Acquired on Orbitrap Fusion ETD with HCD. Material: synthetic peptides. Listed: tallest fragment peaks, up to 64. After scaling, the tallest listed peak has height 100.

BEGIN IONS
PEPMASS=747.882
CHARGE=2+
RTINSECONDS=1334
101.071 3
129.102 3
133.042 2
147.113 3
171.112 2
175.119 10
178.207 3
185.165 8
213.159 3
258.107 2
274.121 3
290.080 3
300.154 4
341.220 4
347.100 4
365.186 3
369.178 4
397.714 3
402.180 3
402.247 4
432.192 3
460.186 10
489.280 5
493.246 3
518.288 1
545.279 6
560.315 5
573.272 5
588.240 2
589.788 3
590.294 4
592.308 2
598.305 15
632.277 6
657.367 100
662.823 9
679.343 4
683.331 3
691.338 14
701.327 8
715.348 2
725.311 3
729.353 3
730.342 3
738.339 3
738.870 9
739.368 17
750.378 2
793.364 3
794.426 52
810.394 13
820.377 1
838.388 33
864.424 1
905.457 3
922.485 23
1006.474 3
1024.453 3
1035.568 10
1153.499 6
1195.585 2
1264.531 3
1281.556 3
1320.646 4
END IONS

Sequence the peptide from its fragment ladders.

Precursor record: m/z 747.882 | charge 2+ | neutral mass 1493.749 Da.

From the C-terminus, the y series, with water plus one proton (19.018) as its origin:
y1 175.119: +156.101 = R
y 402.247: +227.128 = a gap that could be A + R, or L/I + N, or Q + V
y 489.280: +87.033 = S
y 560.315: +71.035 = A
y 657.367: +97.052 = P
y 794.426: +137.059 = H
y 922.485: +128.059 = Q
y 1035.568: +113.083 = L/I
y 1195.585: +160.017 = C(+57.02)
Taking the last y ion from MH+ leaves 299.17 = a gap that could be L/I + W

b ions in order from the N-terminus, measured from a proton (1.007):
b2 171.112: +170.105 = a gap that could be A + V, or G + L/I
b3 300.154: +129.042 = E
b4 460.186: +160.032 = C(+57.02)
b5 573.272: +113.086 = L/I
b6 701.327: +128.055 = Q
b7 838.388: +137.061 = H
b9 1006.474: +168.086 = a gap that could be A + P
b 1320.646: +314.172 = a gap that could be K + W
Difference between MH+ less water and the last b ion: 156.10 = R

Sequence with mass gaps: <170.105>EC[+57.0215]LQHPAS<227.128>R. Any L could be I.

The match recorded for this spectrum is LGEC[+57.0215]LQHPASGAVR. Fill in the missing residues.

LG weighs 170.106, for the gap of 170.105.
GAV weighs 227.127, for the gap of 227.128.
Whole peptide: calculated 1493.741 Da, measured 1493.749.

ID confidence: 99%
Fragment ions: 101.071 -> Imm-Q, 133.042 -> Imm-C(cam), 171.112 -> b2, 175.119 -> y1, 274.121 -> internal C[+57.0215]L, 290.080 -> internal EC[+57.0215], 300.154 -> b3, 347.100 -> internal GEC[+57.0215], 397.714 -> y8++, 402.180 -> internal C[+57.0215]LQ, 402.247 -> y4, 432.192 -> a4, 460.186 -> b4, 489.280 -> y5, 518.288 -> y10++, 545.279 -> a5, 560.315 -> y6, 573.272 -> b5, 589.788 -> y11-NH3++, 590.294 -> y11-NH3++ isotope, 598.305 -> y11++, 657.367 -> y7, 662.823 -> y12++, 691.338 -> y13++, 701.327 -> b6, 738.870 -> precursor-H2O++, 739.368 -> precursor-NH3++, 794.426 -> y8, 810.394 -> a7, 820.377 -> b7-H2O, 838.388 -> b7, 905.457 -> y9-NH3, 922.485 -> y9, 1006.474 -> b9, 1035.568 -> y10, 1195.585 -> y11, 1320.646 -> b13